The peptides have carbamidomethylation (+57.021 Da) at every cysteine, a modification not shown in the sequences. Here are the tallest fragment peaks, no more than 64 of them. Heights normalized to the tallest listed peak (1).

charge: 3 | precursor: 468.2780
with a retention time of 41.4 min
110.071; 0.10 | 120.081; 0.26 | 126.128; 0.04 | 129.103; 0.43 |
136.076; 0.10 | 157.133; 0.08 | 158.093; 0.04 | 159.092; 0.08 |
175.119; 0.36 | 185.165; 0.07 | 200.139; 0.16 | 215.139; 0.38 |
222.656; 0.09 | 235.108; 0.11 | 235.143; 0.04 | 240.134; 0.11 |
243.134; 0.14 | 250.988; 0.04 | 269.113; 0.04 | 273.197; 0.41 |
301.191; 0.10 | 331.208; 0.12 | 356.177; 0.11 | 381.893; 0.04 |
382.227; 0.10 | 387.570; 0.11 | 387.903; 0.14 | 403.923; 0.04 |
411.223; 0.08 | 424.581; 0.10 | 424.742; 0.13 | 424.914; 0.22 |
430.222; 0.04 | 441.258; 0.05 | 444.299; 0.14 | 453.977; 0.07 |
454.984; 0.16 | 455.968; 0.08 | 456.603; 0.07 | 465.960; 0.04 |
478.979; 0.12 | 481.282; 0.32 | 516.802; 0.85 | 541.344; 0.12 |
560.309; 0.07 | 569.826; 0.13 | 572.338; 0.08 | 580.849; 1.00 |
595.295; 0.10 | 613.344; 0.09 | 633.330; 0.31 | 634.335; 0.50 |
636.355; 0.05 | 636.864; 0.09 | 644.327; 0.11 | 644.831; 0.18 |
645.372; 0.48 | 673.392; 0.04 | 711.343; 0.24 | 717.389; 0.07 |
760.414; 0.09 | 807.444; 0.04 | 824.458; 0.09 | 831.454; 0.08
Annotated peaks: y_10++ 580.85 | y_9++ 516.80 | y_11++ 645.37 | a_2+ 215.14 | y_1+ 175.12 | y_8++ 481.28 | Imm-F 120.08 | KA internal 200.14 | y_10+++ isotope 387.90 | y_3+ 444.30 | b_2+ 243.13 | y_7++ 424.74 | y_10+++ 387.57 | y_3++ 222.66 | y_11-NH3++ 636.86 | y_6-NH3+ 760.41 | y_5-NH3+ 613.34 | y_7-NH3+ 831.45 | y_10-NH3++ 572.34 | y_1-NH3+ 158.09
Leading candidate: LEKAIAFADRLR (prob. 0.99)
Error: +2.1 ppm | Explained intensity: 49% | Backbone bonds with an ion: 7 of 11 | From protein: Glutamyl-tRNA(Gln) amidotransferase subunit C, mitochondrial (GATC, O43716) | Observed mass: 1401.812 Da

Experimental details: Taxonomy: Homo sapiens. Digestion: trypsin. Ions fragmented via HCD.